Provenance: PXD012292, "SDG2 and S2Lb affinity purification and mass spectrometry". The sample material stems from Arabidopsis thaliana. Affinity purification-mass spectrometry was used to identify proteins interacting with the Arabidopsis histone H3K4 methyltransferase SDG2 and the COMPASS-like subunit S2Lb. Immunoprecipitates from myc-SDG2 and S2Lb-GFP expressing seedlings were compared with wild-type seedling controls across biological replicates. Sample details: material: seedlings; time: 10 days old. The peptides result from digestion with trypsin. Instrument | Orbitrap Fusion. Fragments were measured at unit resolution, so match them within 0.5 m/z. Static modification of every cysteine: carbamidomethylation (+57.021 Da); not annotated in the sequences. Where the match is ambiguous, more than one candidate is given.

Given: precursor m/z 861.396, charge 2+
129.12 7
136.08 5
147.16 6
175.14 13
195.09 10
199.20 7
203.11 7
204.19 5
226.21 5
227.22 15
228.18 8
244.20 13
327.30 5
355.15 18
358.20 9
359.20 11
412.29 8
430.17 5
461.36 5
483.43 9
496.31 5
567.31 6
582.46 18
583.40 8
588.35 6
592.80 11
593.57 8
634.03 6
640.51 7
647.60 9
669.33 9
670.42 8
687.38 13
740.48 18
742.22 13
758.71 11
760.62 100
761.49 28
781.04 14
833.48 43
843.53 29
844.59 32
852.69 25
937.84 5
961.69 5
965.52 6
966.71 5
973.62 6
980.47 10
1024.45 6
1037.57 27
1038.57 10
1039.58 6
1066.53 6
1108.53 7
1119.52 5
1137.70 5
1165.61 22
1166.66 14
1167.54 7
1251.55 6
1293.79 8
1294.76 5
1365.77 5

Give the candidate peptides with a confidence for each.
TTPEQGAGFPEM[Oxidation]TPSR
Confidence: very high, 99%
Competing matches: nothing close

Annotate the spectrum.
y14^2 760.62, y7 833.48, y9 1037.57, precursor-H2O^2 852.69, y11 1165.61, y11 13C 1166.66, y1 or a2 175.14, b8 742.22, y2-H2O 244.20, y3 359.20, y9 13C 1038.57, y8 980.47, y12^2 647.60, y12 1293.79, y10 1108.53, b2 203.11, y12 13C 1294.76

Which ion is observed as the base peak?
Identity of m/z 760.62: y14^2 - the last 14 residues (PEQGAGFPEMTPSR), charge 2+.